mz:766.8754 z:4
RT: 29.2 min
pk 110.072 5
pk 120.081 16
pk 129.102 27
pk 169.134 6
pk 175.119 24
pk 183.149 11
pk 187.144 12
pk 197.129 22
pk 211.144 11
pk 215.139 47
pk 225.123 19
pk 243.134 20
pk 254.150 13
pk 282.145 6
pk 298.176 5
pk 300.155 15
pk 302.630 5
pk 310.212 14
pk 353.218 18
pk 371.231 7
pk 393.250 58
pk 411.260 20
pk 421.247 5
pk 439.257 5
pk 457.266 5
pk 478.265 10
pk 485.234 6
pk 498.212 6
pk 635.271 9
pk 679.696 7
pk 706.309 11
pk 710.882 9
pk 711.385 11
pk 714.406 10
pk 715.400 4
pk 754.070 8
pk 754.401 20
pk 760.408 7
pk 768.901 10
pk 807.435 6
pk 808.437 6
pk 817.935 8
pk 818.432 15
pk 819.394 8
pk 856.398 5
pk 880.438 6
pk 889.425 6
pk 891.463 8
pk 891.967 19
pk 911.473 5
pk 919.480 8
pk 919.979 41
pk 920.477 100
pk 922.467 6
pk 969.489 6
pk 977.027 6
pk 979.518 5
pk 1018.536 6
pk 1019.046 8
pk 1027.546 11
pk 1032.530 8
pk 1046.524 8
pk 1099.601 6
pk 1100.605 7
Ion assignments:
mz,ion
175.119,y1 +R
498.212,y3 +YC[Carbamidomethyl]
635.271,y4 +H
706.309,y5 +A
819.394,y6 +L
889.425,y23³⁺
243.134,b2 +EL
300.155,b3 +G
225.123,b2-H2O
282.145,b3-H2O
478.265,b5-H2O
215.139,a2
254.150,int. GVP
310.212,int. VPI
110.072,imm(H)
120.081,imm(F)
Assignment: ELGVPIVMHDYLTGGFTANTT[Formyl]LAHYC[Carbamidomethyl]R
Confidence in the match: unlikely, 10%
Next best: ELGVPIVMHDYLTGGFTANT[Formyl]TLAHYC[Carbamidomethyl]R [unlikely, 10%]; ELGVPIVMHDYLT[Formyl]GGFTANTTLAHYC[Carbamidomethyl]R [unlikely, 10%]; ELGVPIVMHDYLTGGFT[Formyl]ANTTLAHYC[Carbamidomethyl]R [unlikely, 10%]

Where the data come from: Organism of origin: Brachypodium distachyon. Sample details: material: leaf; health: healthy; extract: co-immunoprecipitation eluate, in-gel trypsin digest. The protein sample was treated with trypsin for digestion. For these measurements the instrument was Q Exactive HF and fragmentation was done by HCD.